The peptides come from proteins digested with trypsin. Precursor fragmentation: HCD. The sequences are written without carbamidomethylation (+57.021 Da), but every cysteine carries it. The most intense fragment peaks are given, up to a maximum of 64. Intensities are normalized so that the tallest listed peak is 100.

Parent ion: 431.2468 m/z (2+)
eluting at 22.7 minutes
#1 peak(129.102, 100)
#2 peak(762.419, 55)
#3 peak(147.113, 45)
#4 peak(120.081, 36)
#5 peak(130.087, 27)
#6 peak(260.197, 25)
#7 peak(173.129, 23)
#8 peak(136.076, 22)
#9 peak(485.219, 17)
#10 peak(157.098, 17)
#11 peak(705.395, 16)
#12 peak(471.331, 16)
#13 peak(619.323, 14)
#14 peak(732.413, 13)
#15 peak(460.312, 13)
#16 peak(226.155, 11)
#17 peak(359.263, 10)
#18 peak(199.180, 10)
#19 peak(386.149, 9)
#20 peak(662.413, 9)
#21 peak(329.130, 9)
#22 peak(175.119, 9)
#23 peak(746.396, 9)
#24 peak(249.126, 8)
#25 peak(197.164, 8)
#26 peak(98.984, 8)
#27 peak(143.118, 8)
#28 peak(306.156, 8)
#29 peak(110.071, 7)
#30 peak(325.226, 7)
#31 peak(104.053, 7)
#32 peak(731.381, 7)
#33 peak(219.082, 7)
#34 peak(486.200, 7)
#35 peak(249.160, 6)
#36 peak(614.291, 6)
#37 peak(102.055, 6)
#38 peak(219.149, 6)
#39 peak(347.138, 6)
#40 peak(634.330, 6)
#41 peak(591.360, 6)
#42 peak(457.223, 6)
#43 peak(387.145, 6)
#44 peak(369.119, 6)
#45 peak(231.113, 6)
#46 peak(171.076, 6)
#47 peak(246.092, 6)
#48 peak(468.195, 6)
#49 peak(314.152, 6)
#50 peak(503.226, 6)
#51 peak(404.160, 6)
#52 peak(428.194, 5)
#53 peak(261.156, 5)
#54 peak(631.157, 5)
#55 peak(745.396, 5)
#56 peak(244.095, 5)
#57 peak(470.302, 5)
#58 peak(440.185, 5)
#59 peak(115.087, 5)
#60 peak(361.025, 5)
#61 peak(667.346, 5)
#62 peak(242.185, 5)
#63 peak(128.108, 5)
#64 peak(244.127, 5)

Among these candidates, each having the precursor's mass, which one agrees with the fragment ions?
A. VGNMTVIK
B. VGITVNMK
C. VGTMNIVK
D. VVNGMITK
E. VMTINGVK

A. Matched b and y fragment ions: 9 for A, 5 for B, 6 for C, 2 for D and 3 for E.

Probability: 99%
Matched peaks:
104.053  immonium M
129.102  a2
130.087  y1-NH3
147.113  y1
157.098  b2
242.185  y2-H2O
246.092  internal NM
260.197  y2
329.130  internal NMT-H2O
347.138  internal NMT
359.263  y3
404.160  internal GNMT
460.312  y4
485.219  b5-H2O
486.200  b5-NH3
503.226  b5
591.360  y5
705.395  y6
745.396  y7-NH3
762.419  y7